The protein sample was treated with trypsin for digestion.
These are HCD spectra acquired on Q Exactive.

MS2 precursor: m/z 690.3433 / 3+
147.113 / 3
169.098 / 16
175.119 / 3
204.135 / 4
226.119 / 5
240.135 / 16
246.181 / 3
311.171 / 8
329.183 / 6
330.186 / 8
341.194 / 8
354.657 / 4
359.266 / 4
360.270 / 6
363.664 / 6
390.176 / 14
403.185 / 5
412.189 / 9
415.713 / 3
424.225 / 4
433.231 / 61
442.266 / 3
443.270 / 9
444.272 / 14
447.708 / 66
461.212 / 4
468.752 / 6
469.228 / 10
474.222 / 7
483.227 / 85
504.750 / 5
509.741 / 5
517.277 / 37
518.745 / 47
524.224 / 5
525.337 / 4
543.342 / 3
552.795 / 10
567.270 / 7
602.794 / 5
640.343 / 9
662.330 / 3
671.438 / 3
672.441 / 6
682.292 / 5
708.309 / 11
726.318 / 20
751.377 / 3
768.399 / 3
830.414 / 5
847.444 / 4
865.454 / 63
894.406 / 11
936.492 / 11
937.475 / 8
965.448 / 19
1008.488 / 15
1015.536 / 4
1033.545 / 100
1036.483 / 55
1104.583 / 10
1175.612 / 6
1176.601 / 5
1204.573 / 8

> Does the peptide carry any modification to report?
No modification to report.

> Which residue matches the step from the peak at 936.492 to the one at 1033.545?
The two peaks differ by 97.053; this matches proline (P), residue mass 97.053.

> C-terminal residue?
K = lysine.

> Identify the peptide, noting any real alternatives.
1) HRDDTTPAAAPAPQGLEHGK 0.99

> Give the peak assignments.
y1 (147.113), int PA (169.098), y2 (204.135), int PQ (226.119), int PAA (240.135), int PAAA (311.171), y3 (341.194), b6-H2O++ (354.657), b6++ (363.664), b7-H2O++ (403.185), b7++ (412.189), y8-H2O++ (424.225), y8++ (433.231), b8++ (447.708), y9++ (468.752), b9-H2O++ (474.222), b9++ (483.227), b10-H2O++ (509.741), y10++ (517.277), b10++ (518.745), b4 (524.224), y11++ (552.795), b11++ (567.270), b12++ (602.794), y6 (640.343), int PQGLEH (662.330), b6-H2O (708.309), b6 (726.318), y7-NH3 (751.377), y7 (768.399), y8-H2O (847.444), y8 (865.454), b8 (894.406), y9 (936.492), b9 (965.448), a10 (1008.488), y10-H2O (1015.536), y10 (1033.545), b10 (1036.483), y11 (1104.583), y12 (1175.612), b12 (1204.573)

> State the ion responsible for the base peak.
The m/z 1033.545 peak is y10, meaning the last 10 residues (PAPQGLEHGK), charge 1+.

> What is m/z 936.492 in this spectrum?
The peak at m/z 936.492 is the ion y9, which here means the last 9 residues (APQGLEHGK), charge 1+.

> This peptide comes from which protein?
FAD-linked sulfhydryl oxidase ALR (Gfer, P56213), residues 42 to 61.